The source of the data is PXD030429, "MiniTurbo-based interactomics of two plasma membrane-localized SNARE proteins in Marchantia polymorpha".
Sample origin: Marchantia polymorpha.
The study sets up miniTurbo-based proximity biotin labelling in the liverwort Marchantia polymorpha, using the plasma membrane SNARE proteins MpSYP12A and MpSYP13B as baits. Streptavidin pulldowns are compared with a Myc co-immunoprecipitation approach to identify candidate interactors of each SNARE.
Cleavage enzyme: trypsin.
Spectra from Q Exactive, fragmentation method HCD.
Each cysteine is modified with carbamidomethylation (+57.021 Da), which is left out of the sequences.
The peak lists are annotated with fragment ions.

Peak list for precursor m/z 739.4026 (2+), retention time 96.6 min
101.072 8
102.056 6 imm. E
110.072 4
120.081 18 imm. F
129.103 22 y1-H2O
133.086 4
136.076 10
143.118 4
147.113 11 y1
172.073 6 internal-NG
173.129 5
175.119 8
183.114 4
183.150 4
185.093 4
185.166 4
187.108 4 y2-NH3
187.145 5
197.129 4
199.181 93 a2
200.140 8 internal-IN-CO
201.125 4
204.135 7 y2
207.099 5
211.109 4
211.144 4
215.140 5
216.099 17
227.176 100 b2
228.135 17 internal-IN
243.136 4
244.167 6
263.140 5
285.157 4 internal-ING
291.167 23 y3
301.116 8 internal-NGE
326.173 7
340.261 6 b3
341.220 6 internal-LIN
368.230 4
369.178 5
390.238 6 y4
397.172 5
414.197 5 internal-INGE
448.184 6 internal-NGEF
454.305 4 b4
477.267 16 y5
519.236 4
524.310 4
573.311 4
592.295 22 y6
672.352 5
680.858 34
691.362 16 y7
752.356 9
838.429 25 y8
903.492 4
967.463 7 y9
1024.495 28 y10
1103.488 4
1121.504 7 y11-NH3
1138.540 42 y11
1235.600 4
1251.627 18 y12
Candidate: LLINGEFVDSVSGK - 99%
Molecular formula: C66H108N16O22; Calculated monoisotopic mass: 1476.7824 Da; Precursor error: +5.6 ppm; Share of listed intensity explained: 72%; Bond coverage: 12 of 13; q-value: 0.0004; Source protein: Aldehyde dehydrogenase domain-containing protein (AXG93_3825s1230, A0A176W9A7); Species: Marchantia polymorpha; Precursor neutral mass: 1476.791 Da